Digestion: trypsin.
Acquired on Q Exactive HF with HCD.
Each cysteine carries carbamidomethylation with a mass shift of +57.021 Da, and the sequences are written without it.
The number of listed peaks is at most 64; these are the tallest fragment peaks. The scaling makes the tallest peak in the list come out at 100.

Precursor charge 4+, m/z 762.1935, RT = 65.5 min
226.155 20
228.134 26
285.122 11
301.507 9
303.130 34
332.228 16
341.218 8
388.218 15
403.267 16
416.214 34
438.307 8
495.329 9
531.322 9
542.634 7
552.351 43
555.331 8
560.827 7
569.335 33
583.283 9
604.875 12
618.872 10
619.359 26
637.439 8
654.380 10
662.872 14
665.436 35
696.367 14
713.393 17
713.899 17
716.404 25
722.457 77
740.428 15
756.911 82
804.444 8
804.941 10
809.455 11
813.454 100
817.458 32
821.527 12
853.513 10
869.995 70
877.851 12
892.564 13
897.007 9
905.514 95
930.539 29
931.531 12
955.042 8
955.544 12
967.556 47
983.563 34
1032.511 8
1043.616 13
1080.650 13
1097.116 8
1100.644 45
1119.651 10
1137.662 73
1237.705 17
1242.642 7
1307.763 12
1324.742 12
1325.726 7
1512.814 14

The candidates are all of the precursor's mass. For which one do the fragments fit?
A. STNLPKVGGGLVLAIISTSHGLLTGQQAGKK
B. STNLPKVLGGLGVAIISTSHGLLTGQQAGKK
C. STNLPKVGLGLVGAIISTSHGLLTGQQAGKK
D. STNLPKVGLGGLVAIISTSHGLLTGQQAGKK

B, that is, STNLPKVLGGLGVAIISTSHGLLTGQQAGKK.

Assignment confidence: 99%
Assigned peaks:
  226.16 internal PK
  228.13 internal NL
  285.12 b_3-H2O
  303.13 b_3
  332.23 y_3
  341.22 internal LGGL
  388.22 a_4
  403.27 y_4
  416.21 b_4
  438.31 internal LPKV
  495.33 internal PKVLG
  531.32 y_5
  542.63 y_16+++
  552.35 internal PKVLGG
  560.83 b_12-NH3++
  569.34 b_12++
  618.87 b_13++
  619.36 y_12++
  654.38 b_14++
  662.87 y_13++
  713.39 y_14++
  713.90 y_14++ 13C
  716.40 y_7
  740.43 b_7
  756.91 y_15++
  804.44 y_16-H2O++
  804.94 y_16-NH3++
  813.45 y_16++
  817.46 y_8
  853.51 b_8
  870.00 y_17++
  897.01 y_18-NH3++
  905.51 y_18++
  930.54 y_9
  955.04 y_19++
  955.54 y_19++ 13C
  967.56 b_10
  983.56 y_20++
  1043.62 y_10
  1080.65 b_11
  1097.12 y_23++
  1100.64 y_11
  1119.65 b_12-H2O
  1137.66 b_12
  1237.71 y_12
  1307.76 b_14
  1324.74 y_13
  1512.81 y_15